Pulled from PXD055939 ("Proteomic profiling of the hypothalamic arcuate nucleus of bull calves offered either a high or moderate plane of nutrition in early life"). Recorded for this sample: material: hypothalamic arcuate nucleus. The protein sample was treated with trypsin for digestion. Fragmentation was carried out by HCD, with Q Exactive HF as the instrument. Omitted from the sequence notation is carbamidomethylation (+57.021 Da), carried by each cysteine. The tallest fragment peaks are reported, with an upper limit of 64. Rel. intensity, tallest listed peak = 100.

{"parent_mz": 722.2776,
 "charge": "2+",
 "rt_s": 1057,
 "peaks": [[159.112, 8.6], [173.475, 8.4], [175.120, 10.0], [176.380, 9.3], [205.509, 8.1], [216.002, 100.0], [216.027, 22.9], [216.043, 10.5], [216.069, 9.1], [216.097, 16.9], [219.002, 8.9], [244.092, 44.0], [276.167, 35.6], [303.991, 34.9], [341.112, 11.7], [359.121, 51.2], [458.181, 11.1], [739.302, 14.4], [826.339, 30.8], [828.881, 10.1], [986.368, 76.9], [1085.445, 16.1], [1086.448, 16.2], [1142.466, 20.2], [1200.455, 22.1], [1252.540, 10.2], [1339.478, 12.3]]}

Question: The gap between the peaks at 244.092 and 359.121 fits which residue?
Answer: Observed difference: 115.029. Matching residue: aspartate (D). Residue mass: 115.027.

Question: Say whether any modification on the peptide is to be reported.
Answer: No, there is none to report.

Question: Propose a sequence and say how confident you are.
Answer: NEDVCSCSTDTR (prob. 99%)

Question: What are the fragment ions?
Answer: 175.120 -> y(1), 216.097 -> a(2), 244.092 -> b(2), 276.167 -> y(2), 341.112 -> b(3)-H2O, 359.121 -> b(3), 458.181 -> b(4), 739.302 -> y(6), 826.339 -> y(7), 986.368 -> y(8), 1085.445 -> y(9), 1086.448 -> y(9)+i, 1200.455 -> y(10)

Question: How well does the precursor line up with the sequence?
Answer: We calculate m/z 722.2774, so the error is +0.3 ppm.

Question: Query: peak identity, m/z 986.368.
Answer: Peak m/z 986.368 -> y(8): the last 8 residues (CSCSTDTR), charge 1+.

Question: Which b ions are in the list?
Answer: b2, b3 and b4.

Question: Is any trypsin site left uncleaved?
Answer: Zero.